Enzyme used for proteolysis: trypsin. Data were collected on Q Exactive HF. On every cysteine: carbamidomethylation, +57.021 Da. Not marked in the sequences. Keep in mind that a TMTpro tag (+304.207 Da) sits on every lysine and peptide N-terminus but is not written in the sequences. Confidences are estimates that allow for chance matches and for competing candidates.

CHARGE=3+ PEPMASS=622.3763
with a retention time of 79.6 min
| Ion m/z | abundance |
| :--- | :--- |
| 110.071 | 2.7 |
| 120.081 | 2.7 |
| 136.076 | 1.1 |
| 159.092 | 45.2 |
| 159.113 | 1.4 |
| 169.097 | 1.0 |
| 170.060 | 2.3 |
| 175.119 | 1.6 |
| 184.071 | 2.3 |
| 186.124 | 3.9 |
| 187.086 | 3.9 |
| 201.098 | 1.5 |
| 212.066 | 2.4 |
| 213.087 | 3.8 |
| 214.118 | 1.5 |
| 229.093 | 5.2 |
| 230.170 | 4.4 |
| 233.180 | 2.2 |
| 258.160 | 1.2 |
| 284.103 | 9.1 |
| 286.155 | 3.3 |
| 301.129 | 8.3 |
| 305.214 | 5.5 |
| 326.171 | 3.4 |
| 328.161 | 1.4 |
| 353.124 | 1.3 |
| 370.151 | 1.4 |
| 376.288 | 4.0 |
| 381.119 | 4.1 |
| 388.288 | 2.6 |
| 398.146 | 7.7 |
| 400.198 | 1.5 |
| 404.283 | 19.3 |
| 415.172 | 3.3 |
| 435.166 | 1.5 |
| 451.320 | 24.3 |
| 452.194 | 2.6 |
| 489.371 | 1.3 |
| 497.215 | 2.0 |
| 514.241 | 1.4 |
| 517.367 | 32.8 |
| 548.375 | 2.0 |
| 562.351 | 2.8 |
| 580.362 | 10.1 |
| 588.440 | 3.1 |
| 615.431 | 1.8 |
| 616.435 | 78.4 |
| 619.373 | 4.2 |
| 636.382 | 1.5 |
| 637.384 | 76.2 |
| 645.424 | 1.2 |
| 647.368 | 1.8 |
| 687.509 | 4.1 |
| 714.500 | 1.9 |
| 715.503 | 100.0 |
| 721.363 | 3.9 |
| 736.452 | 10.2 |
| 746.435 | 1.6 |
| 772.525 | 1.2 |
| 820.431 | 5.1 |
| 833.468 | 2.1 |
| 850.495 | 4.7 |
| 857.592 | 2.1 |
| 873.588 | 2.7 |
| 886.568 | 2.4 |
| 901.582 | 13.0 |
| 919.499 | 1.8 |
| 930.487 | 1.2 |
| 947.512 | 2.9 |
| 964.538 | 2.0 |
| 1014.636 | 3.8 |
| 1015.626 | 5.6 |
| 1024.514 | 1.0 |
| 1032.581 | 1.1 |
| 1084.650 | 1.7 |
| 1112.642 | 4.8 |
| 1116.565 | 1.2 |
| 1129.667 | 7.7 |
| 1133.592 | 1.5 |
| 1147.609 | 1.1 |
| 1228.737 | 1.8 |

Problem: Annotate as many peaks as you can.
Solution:
451.320  y(1)
580.362  y(2)
637.384  y(3)
736.452  y(4)
850.495  y(5)
964.538  y(6)
404.283  b(1)
517.367  b(2)
616.435  b(3)
715.503  b(4)
901.582  b(5)
1015.626  b(6)
1129.667  b(7)
1228.737  b(8)
562.351  y(2)-18
619.373  y(3)-18
833.468  y(5)-17
947.512  y(6)-17
1133.592  y(7)-17
1112.642  b(7)-17
376.288  a(1)
489.371  a(2)
588.440  a(3)
687.509  a(4)
873.588  a(5)
186.124  internal-NV-28
201.098  internal-NN-28
214.118  internal-NV
229.093  internal-NN
258.160  internal-VW-28
286.155  internal-VW
301.129  internal-WN
328.161  internal-NNV
400.198  internal-VWN
415.172  internal-WNN
514.241  internal-VWNN
159.092  Imm-W
305.214  intact tag

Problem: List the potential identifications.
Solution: VIVVWNNVGEK
Estimated confidence: firm, 99%
Other candidates: n/a

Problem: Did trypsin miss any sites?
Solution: No, none.

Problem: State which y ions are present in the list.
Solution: y1, y2, y3, y4, y5 and y6.